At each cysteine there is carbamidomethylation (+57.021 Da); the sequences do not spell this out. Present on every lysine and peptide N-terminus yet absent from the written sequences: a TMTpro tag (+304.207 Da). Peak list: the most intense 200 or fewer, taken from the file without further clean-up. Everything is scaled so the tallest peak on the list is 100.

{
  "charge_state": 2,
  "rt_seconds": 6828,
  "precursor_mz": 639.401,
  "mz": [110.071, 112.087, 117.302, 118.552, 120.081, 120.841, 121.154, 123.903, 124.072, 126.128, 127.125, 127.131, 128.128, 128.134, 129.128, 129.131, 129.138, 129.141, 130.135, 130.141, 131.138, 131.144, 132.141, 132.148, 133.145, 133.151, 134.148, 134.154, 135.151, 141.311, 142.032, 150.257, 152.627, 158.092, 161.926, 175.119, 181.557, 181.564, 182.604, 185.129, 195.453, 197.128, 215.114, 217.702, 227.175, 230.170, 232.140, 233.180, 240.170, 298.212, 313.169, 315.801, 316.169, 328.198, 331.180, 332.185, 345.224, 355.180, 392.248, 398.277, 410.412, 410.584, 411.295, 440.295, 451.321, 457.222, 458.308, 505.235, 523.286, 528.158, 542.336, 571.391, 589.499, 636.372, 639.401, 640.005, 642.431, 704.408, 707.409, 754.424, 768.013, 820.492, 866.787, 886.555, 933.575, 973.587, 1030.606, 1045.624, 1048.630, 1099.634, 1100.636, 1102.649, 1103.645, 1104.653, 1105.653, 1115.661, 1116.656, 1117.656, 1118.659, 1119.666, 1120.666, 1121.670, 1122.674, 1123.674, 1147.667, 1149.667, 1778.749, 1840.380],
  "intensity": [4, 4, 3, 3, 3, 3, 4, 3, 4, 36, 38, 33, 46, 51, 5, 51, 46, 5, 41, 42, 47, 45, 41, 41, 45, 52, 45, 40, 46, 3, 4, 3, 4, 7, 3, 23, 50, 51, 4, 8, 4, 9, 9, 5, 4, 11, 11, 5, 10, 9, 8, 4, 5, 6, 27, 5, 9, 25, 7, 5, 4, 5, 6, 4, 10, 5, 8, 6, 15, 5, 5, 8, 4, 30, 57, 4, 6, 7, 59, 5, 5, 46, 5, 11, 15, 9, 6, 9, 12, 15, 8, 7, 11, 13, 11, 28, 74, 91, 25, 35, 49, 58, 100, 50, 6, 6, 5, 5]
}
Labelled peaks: 175.12 (y1 +R); 232.14 (y2 +G); 345.22 (y3 +L); 458.31 (y4 +L); 571.39 (y5 +L); 642.43 (y6 +A); 886.56 (y8 +ML); 392.25 (b1 +S); 523.29 (b2 +M); 636.37 (b3 +L); 707.41 (b4 +A); 820.49 (b5 +L); 933.58 (b6 +L); 158.09 (y1-NH3); 215.11 (y2-NH3); 328.20 (y3-NH3); 440.30 (y4-H2O); 639.40 (parent 2+); 298.21 (internal LAL); 316.17 (internal MLA); 411.30 (internal LALL); 112.09 (imm R-NH3); 126.13 (reporter); 127.13 (reporter); 127.13 (reporter); 128.13 (reporter); 128.13 (reporter); 129.13 (reporter); 129.13 (reporter); 129.14 (reporter); 129.14 (reporter); 130.14 (reporter); 130.14 (reporter); 131.14 (reporter); 131.14 (reporter); 132.14 (reporter); 132.15 (reporter); 133.15 (reporter); 133.15 (reporter); 134.15 (reporter); 134.15 (reporter); 135.15 (reporter)
Best candidate: SMLALLLGR
Estimated probability: 0.99
Theoretical neutral mass: 1276.7862 Da
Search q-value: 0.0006
Measured neutral mass: 1276.787 Da

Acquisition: Origin (species): Homo sapiens. Experimental condition: strain: HEK293T; material: cell lysate; extract: DBIA-labelled cysteine peptides, streptavidin enrichment. Digestion enzyme: trypsin. Tandem mass spectra were obtained on Orbitrap Eclipse by means of HCD fragmentation.